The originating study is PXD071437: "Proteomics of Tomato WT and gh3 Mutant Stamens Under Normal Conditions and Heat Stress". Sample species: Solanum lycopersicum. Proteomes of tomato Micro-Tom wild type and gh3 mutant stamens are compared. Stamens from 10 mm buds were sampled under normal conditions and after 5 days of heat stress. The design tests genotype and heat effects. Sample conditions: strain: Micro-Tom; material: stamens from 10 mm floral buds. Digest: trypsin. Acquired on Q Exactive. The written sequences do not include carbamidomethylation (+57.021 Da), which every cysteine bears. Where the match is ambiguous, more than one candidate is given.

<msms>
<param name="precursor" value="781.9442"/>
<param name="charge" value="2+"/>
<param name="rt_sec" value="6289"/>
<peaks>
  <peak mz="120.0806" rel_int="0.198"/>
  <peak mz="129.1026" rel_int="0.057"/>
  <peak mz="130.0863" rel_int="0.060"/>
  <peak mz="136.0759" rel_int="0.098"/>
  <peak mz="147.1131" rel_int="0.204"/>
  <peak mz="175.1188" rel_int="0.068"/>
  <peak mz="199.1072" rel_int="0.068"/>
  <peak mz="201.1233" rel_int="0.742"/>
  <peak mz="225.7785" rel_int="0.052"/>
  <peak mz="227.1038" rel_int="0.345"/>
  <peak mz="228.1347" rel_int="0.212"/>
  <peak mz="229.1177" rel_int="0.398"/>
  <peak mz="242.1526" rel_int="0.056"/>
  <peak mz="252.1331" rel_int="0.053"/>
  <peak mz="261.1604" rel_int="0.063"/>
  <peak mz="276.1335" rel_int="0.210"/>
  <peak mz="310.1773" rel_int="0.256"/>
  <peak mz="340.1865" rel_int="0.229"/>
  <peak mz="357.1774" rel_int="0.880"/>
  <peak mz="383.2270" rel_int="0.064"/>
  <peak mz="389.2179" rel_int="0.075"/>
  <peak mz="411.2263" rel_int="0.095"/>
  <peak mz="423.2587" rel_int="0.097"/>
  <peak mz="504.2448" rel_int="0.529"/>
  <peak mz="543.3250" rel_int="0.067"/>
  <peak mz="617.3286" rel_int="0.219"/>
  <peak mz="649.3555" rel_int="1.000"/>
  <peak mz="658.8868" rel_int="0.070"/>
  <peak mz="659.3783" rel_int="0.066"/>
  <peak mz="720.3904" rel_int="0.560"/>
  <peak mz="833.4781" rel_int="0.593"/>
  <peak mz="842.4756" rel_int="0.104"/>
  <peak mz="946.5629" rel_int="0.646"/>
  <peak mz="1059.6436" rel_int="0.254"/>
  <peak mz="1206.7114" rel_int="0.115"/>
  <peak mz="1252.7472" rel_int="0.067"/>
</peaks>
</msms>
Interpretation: DIQFLLIAPEIYK
Match confidence: very high
Elemental formula: C76H119N15O20 | Species: Solanum lycopersicum | Neutral mass: 1561.874 Da
Ion assignments: 120.0806 imm F; 129.1026 y1-H2O; 130.0863 y1-NH3; 136.0759 imm Y; 147.1131 y1; 199.1072 int. PE-CO; 201.1233 a2; 227.1038 int. PE; 229.1177 b2; 261.1604 int. FL; 276.1335 int. QF; 310.1773 y2; 340.1865 int. PEI; 357.1774 b3; 389.2179 int. IQF; 411.2263 int. IAPE; 423.2587 y3; 504.2448 b4; 617.3286 b5; 649.3555 y5; 658.8868 y11-H2O 2+; 659.3783 y11-NH3 2+; 720.3904 y6; 833.4781 y7; 946.5629 y8; 1059.6436 y9; 1206.7114 y10